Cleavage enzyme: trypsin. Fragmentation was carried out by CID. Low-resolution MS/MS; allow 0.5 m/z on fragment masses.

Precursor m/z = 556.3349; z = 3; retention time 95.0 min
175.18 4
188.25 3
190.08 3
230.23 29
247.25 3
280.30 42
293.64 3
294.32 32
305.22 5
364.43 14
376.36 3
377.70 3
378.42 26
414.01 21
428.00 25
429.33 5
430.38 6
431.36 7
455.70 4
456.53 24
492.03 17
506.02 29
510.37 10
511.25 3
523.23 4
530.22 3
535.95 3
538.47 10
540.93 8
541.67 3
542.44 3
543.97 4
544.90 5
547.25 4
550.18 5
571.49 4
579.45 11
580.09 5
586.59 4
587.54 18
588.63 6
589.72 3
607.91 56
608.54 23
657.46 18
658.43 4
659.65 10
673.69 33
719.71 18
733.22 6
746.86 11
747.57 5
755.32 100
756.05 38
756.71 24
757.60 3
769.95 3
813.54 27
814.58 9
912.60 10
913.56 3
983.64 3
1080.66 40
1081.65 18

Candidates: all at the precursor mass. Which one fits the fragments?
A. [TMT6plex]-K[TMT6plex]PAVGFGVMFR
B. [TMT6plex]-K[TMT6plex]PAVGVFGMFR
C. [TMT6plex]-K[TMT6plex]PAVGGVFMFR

B, peptide [TMT6plex]-K[TMT6plex]PAVGVFGMFR.

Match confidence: 0.99
Marked peaks:
175.18 → y_1
510.37 → y_4
657.46 → y_5
813.54 → y_7
912.60 → y_8
983.64 → y_9
1080.66 → y_10
540.93 → y_10 2+
587.54 → b_1
294.32 → b_1 2+
378.42 → b_3 2+
428.00 → b_4 2+
456.53 → b_5 2+
506.02 → b_6 2+
579.45 → b_7 2+
607.91 → b_8 2+
673.69 → b_9 2+
746.86 → b_10 2+
305.22 → y_2-NH3
511.25 → y_4 isotope
588.63 → b_1 isotope
658.43 → y_5 isotope
814.58 → y_7 isotope
913.56 → y_8 isotope
1081.65 → y_10 isotope